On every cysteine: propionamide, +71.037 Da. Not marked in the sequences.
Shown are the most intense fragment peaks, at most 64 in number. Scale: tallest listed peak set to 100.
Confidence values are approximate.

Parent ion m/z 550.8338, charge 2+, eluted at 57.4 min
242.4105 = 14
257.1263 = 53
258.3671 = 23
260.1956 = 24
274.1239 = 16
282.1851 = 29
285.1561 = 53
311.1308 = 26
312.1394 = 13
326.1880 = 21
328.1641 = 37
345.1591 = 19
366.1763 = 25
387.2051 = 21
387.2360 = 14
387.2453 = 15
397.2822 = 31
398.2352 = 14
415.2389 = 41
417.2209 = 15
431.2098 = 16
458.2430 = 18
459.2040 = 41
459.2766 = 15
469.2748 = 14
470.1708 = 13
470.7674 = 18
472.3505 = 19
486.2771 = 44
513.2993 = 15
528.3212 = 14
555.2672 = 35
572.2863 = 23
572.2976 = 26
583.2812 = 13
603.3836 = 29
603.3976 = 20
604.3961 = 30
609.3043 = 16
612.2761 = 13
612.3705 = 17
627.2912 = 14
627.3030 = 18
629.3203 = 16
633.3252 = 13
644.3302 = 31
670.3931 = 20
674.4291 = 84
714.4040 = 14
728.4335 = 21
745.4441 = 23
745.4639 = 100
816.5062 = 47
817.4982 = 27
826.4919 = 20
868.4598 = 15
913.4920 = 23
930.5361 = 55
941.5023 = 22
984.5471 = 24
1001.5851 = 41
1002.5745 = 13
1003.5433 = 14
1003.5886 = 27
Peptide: VANAAAMLVLK
Estimated confidence: 99%
Runners-up: none
Monoisotopic mass: 1099.6424 Da
Intensity explained: 43%
Cleavages seen: 8 of 10
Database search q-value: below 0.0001
Protein's organism: Homo sapiens
Neutral mass: 1099.653 Da
Specificity: one end was not made by the enzyme
Fragment assignments:
mz,ion
260.1956,y2
472.3505,y4
603.3836,y5
674.4291,y6
745.4639,y7
816.5062,y8
930.5361,y9
1001.5851,y10
285.1561,b3
728.4335,y7-NH3
984.5471,y10-NH3
612.2761,b7-NH3
257.1263,internal ANA
274.1239,internal AAM
328.1641,internal ANAA
345.1591,internal AAAM
387.2051,internal AAML
415.2389,internal AMLV

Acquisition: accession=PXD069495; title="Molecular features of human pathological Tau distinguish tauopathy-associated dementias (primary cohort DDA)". The sample comes from Homo sapiens. Experimental condition: material: cerebral cortex; clinical group: chronic traumatic encephalopathy; extract: sarkosyl-insoluble fraction. Protease used: trypsin. Run on timsTOF Pro.